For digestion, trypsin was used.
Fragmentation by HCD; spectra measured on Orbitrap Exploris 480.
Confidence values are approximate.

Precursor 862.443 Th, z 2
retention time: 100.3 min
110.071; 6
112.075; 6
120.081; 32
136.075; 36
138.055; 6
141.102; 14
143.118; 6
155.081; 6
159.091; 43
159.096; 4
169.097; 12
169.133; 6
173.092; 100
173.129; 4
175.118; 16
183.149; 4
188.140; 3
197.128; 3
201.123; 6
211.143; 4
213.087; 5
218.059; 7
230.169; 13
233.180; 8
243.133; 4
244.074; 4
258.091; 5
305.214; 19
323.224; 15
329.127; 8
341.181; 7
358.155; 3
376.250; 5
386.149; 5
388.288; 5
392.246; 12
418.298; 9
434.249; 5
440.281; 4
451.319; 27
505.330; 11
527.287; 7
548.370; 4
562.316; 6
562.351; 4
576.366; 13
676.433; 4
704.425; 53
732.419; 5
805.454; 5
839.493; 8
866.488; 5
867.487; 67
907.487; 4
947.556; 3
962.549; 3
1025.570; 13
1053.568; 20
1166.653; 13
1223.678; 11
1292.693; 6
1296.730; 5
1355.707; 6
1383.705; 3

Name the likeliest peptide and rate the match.
[TMTpro]-SIAQYWLGC[Carbamidomethyl]PAPG (confident, 99%)

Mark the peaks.
136.075 → imm(Y)
141.102 → internal PA-CO
155.081 → y2-H2O
159.091 → imm(W)
169.097 → internal PA
173.092 → y2
218.059 → internal GC[Carbamidomethyl]
258.091 → internal C[Carbamidomethyl]P
305.214 → whole tag
329.127 → internal C[Carbamidomethyl]PA
341.181 → y4
386.149 → internal GC[Carbamidomethyl]PA
392.246 → b1
505.330 → b2
548.370 → a3
576.366 → b3
676.433 → a4
704.425 → b4
839.493 → a5
867.487 → b5
1025.570 → a6
1053.568 → b6
1166.653 → b7
1223.678 → b8
1355.707 → a9
1383.705 → b9

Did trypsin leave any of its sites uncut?
Missed cleavages: none.

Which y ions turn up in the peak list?
y2 and y4.